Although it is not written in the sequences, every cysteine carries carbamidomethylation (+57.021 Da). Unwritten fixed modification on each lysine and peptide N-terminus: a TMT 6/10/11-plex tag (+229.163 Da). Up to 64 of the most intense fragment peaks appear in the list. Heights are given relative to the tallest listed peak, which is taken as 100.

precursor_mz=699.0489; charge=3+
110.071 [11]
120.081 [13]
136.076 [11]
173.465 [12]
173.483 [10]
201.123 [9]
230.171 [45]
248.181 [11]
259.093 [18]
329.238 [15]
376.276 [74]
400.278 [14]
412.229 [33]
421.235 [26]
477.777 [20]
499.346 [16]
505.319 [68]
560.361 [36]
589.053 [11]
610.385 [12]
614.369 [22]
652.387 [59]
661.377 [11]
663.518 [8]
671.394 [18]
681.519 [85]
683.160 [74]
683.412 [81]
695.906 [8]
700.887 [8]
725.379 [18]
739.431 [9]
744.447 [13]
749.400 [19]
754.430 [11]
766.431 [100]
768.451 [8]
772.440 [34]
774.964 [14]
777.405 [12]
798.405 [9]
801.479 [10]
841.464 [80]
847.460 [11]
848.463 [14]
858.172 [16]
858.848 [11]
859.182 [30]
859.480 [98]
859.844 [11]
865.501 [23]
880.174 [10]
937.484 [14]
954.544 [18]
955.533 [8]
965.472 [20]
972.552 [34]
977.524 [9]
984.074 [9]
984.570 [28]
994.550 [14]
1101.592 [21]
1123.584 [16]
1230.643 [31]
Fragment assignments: y1 = 376.28; y2 = 505.32; y3 = 652.39; y4 = 766.43; y5 = 865.50; y6 = 994.55; y7 = 1123.58; b1 = 329.24; b2 = 400.28; b3 = 499.35; b4 = 614.37; b5 = 671.39; b6 = 772.44; b7 = 859.48; b8 = 972.55; b9 = 1101.59; b10 = 1230.64; y4-NH3 = 749.40; y5-NH3 = 848.46; y6-NH3 = 977.52; b6-H2O = 754.43; b7-H2O = 841.46; b8-H2O = 954.54; b8-NH3 = 955.53; a6 = 744.45; internal-SI = 201.12; internal-EE = 259.09; immonium F = 120.08; tag ion = 230.17
Peptide: VAVN[Deamidated]GTSIEEVNFEK [0.99]
Modifications: deamidation on N4
Molecular formula: C87[13C]8H153N19[15N]2O31
Calculated monoisotopic mass: 2094.1250 Da
Mass error: -0.1 ppm
Share of listed intensity explained: 56%
Backbone bonds with an ion: 14 of 14
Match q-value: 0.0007
Organism: Chlamydomonas reinhardtii

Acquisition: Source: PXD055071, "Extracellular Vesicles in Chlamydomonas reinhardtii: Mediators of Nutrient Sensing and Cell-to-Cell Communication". Sampled organism(s): Chlamydomonas reinhardtii. The sample: material: extracellular vesicles from culture medium. Protein cleavage by trypsin. The instrument in this experiment was Orbitrap Fusion; ions were fragmented by HCD.